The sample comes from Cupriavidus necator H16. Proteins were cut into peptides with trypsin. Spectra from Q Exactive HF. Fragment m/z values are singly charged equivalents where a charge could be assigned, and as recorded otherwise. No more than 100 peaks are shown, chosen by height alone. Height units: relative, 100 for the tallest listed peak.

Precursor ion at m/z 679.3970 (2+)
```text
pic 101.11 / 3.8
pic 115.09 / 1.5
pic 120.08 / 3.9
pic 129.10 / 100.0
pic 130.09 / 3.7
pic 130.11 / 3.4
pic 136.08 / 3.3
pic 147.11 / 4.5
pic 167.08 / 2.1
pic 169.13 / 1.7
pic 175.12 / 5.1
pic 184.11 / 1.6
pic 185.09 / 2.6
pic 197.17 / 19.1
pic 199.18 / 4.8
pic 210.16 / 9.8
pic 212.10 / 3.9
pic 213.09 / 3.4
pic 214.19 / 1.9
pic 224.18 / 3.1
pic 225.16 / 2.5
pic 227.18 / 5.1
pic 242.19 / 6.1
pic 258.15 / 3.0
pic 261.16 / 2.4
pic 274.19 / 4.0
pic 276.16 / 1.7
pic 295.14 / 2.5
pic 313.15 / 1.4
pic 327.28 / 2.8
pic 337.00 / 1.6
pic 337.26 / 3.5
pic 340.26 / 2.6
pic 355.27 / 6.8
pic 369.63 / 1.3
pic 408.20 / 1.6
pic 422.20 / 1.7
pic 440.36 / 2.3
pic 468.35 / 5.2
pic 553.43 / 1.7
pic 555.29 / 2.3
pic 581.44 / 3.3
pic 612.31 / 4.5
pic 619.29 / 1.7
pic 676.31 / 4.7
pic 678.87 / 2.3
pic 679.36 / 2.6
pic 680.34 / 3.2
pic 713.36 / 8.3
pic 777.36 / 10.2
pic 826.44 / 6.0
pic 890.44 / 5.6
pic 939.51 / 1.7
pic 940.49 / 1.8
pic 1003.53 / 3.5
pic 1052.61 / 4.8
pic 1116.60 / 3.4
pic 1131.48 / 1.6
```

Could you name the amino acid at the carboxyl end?
K, lysine.

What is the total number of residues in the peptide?
The peptide is 13 residues long.

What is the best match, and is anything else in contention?
  KLLLITGPNM[+15.9949]GGK: very strong, 99%

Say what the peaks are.
y1 147.11
y3 261.16
y4 408.20
y6 619.29
y7 676.31
y8 777.36
y9 890.44
y10 1003.53
y11 1116.60
b2 242.19
b3 355.27
b4 468.35
b5 581.44
y1-H2O 129.10
y1-NH3 130.09
y6-CH4SO 555.29
y7-CH4SO 612.31
y8-CH4SO 713.36
y9-CH4SO 826.44
y11-CH4SO 1052.61
b2-H2O 224.18
b2-NH3 225.16
b3-H2O 337.26
a1 101.11
a2 214.19
a3 327.28
a4 440.36
int(LLL) 340.26
y1-H2O iso1 130.11

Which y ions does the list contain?
y1, y3, y4, y6, y7, y8, y9, y10 and y11.

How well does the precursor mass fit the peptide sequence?
Compared with the calculated m/z (679.3972), the error amounts to -0.3 ppm.